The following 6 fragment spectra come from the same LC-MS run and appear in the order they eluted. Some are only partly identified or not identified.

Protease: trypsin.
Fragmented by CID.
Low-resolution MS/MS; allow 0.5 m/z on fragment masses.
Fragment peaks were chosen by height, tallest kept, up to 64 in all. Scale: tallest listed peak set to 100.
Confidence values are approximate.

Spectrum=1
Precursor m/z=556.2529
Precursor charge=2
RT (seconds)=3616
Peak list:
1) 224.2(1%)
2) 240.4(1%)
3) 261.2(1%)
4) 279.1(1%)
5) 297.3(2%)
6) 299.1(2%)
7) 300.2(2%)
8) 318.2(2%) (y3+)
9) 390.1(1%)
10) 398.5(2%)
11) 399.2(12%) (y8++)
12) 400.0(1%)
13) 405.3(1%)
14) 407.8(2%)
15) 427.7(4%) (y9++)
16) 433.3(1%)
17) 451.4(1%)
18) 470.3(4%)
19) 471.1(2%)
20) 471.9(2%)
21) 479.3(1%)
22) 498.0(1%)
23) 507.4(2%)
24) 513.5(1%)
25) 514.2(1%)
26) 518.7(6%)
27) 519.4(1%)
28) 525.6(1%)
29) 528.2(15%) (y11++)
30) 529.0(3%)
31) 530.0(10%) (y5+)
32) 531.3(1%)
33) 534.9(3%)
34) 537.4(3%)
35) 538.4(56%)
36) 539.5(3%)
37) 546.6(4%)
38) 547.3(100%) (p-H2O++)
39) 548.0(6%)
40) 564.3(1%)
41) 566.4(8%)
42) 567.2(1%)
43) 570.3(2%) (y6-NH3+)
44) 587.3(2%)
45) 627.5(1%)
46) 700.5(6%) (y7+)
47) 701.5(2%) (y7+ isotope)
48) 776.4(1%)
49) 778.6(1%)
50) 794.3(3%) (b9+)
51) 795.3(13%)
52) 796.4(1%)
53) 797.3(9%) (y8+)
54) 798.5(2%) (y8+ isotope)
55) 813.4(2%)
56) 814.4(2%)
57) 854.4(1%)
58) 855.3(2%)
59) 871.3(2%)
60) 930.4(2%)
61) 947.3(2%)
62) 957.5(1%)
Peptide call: GP(+15.99)SGPP(+15.99)GPDGNK, probability 0.70; else none of these, probability 0.30
Measured neutral mass: 1110.491 Da

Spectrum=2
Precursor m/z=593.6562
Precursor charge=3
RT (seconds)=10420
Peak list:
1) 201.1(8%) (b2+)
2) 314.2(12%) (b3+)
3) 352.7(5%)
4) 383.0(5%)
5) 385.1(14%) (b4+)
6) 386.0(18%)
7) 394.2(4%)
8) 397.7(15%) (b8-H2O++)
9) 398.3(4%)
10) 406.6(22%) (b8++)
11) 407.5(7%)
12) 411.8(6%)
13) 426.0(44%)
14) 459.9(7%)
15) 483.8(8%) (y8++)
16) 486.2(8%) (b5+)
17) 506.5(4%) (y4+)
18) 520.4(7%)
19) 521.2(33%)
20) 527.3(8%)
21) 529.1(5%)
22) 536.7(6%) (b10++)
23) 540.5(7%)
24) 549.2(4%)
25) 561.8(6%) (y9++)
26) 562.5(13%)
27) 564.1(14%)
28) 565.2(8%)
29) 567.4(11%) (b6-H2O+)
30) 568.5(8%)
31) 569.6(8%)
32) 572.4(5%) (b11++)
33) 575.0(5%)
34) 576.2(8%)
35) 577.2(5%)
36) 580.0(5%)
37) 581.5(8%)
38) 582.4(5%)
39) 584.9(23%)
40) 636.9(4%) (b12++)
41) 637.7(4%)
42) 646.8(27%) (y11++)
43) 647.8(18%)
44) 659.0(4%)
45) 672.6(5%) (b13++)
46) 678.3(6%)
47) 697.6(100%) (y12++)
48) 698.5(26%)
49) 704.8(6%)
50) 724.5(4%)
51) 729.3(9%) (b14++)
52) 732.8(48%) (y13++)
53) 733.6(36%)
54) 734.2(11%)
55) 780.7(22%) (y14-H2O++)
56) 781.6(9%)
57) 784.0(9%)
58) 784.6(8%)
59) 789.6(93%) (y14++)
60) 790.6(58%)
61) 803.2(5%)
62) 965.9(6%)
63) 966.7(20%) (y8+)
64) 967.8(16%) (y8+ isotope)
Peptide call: AELATVARPYAEALFR picked at isotope +1, probability 0.99
Mods: none | Chemical formula: C81H128N22O23 | Monoisotopic mass: 1776.9523 Da | Measured neutral mass: 1777.947 Da (M+1 peak)

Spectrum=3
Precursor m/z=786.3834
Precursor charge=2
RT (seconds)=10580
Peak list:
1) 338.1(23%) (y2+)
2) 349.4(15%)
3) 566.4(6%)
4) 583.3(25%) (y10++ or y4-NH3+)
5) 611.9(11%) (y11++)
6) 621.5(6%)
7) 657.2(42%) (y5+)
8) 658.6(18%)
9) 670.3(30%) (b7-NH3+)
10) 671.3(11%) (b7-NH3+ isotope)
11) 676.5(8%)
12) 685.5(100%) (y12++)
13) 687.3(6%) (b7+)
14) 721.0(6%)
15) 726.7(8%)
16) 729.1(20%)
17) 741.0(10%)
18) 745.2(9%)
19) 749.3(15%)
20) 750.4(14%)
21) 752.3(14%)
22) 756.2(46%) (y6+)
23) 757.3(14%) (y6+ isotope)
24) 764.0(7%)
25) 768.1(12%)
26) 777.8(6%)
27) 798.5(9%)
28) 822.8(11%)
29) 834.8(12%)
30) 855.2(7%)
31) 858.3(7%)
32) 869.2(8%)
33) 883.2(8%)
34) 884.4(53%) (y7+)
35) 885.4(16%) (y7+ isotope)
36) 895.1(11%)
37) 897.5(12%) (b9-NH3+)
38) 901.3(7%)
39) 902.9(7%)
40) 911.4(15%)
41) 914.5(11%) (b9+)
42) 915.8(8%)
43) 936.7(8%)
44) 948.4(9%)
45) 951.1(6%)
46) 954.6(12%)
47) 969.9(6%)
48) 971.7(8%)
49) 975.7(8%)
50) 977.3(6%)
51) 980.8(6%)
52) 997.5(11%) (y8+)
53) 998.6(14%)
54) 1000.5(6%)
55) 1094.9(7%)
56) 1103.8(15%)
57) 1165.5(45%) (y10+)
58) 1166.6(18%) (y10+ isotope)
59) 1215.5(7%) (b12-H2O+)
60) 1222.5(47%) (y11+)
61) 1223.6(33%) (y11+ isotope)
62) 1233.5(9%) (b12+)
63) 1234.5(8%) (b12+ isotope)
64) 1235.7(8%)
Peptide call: NSFGPALQVGFDYR picked at isotope +1, probability 0.99
Mods: none | Chemical formula: C72H103N19O21 | Monoisotopic mass: 1569.7576 Da | Measured neutral mass: 1570.752 Da (M+1 peak)

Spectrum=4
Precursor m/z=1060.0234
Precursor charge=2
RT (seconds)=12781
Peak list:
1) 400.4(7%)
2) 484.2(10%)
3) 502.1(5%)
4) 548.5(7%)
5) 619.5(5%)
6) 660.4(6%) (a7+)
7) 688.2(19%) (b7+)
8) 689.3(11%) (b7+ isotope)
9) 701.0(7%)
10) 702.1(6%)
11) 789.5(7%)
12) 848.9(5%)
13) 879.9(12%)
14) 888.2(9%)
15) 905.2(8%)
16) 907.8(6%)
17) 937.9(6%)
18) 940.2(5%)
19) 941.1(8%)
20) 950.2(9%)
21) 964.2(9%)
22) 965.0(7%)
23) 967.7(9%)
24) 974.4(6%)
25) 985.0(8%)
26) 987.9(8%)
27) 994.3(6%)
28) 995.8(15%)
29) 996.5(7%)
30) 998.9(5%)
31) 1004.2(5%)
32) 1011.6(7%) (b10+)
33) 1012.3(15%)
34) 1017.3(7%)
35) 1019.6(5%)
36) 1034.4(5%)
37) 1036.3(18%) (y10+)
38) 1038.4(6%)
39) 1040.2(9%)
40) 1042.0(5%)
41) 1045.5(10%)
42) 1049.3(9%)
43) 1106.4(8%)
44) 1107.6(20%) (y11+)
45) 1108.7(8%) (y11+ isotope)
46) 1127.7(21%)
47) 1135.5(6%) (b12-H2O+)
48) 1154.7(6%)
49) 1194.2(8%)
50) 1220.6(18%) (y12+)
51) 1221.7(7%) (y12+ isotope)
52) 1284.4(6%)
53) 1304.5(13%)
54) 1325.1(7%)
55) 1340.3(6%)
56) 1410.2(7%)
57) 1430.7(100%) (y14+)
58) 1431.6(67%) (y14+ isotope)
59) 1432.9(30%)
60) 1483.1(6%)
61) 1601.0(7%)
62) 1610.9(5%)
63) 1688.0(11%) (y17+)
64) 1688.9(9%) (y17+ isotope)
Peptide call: MLADSGLPIIAADTMAEAAEK picked at isotope +1, probability 0.90
Mods: none | Chemical formula: C90H152N22O32S2 | Monoisotopic mass: 2117.0384 Da | Measured neutral mass: 2118.032 Da (M+1 peak)

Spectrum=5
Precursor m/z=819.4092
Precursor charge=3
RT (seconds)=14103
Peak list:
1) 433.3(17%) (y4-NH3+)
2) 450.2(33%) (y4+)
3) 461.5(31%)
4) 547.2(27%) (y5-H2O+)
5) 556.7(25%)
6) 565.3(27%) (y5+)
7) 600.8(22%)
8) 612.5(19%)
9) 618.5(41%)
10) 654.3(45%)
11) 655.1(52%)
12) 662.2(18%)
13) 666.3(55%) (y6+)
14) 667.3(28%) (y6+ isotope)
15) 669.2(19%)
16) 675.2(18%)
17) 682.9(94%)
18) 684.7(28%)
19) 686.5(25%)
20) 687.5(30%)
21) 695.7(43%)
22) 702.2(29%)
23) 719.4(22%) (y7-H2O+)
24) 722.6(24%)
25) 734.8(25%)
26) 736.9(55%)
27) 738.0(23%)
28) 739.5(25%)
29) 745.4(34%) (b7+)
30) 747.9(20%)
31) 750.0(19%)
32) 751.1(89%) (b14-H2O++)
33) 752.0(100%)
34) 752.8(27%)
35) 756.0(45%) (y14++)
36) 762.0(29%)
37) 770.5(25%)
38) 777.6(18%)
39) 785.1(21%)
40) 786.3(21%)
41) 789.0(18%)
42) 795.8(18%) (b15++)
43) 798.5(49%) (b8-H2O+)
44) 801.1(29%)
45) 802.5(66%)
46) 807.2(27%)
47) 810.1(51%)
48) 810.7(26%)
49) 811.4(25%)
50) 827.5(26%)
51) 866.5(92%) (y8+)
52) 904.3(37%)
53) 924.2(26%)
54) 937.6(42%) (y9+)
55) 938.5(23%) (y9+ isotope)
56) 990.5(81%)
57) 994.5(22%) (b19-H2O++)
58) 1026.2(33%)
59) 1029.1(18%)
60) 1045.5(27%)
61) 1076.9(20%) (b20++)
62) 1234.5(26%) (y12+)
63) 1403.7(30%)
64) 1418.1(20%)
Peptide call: FALQTLAAEEFPTVAEATDFGAR picked at isotope +1, probability 0.90
Mods: none | Chemical formula: C111H167N27O36 | Monoisotopic mass: 2454.2067 Da | Measured neutral mass: 2455.206 Da (M+1 peak)

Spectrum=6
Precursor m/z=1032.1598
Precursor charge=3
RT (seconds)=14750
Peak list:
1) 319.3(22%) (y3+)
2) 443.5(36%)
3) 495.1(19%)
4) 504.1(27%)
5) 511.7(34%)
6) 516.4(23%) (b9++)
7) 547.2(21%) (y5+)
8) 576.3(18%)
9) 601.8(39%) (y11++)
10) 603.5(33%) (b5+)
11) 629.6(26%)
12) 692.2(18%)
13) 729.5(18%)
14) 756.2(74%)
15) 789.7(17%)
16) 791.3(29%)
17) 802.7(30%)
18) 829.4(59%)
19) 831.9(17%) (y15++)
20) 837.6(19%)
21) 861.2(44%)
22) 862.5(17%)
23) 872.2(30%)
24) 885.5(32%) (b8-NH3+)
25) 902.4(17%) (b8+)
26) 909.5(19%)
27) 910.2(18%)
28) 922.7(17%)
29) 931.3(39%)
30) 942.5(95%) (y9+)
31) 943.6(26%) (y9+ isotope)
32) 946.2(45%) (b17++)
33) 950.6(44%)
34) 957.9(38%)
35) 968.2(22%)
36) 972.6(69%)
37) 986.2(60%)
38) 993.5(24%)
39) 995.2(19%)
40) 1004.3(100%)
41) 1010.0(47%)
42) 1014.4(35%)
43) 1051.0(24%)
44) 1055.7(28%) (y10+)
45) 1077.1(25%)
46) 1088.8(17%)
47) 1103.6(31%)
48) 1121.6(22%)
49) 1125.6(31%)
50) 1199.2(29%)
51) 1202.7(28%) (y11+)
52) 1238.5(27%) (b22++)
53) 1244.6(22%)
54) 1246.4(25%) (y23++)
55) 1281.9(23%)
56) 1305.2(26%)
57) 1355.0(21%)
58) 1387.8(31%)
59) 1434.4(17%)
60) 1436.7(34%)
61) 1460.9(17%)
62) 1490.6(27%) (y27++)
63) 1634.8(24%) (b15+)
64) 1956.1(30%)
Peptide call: LVQDFVEAEGTNEAMQEFINPLADIGDK picked at isotope +1, probability 0.90
Mods: none | Chemical formula: C135H209N33O48S | Monoisotopic mass: 3092.4648 Da | Measured neutral mass: 3093.458 Da (M+1 peak)